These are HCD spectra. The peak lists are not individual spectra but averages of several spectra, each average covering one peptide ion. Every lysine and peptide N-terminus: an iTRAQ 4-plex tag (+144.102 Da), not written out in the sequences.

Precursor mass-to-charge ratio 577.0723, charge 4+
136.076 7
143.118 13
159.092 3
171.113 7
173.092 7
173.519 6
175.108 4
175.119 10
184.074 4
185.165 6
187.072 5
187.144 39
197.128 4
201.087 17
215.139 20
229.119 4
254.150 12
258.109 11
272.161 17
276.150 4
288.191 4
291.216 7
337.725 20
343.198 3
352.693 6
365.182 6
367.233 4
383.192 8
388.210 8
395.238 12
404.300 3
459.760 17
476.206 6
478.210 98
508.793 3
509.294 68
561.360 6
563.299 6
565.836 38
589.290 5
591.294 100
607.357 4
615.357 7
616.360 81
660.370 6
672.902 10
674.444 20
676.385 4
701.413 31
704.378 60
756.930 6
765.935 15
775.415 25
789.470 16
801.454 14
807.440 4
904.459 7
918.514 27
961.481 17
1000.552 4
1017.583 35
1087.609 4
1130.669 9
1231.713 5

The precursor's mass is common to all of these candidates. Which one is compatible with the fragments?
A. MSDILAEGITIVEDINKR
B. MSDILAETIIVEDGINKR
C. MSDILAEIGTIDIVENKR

Candidate A, MSDILAEGITIVEDINKR.

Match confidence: 99%
Fragment ions:
ion	m/z
internal GI-CO	143.118
internal GI	171.113
internal AE-CO	173.092
y1	175.119
internal EG	187.072
internal IT-CO	187.144
internal IT-H2O	197.128
internal AE	201.087
internal IT	215.139
internal DI	229.119
internal GIT-H2O	254.150
internal AEG	258.109
internal GIT	272.161
b1	276.150
y4 2+	337.725
y5 2+	395.238
y6 2+	459.760
b3	478.210
y7 2+	509.294
y3	561.360
a4	563.299
y8 2+	565.836
b4	591.294
y9-H2O 2+	607.357
internal DINK	615.357
y9 2+	616.360
y10 2+	672.902
y4	674.444
a5	676.385
y11 2+	701.413
b5	704.378
y12-H2O 2+	756.930
y12 2+	765.935
b6	775.415
y5	789.470
y13 2+	801.454
b7	904.459
y6	918.514
b8	961.481
y7-NH3	1000.552
y7	1017.583
y8	1130.669
y9	1231.713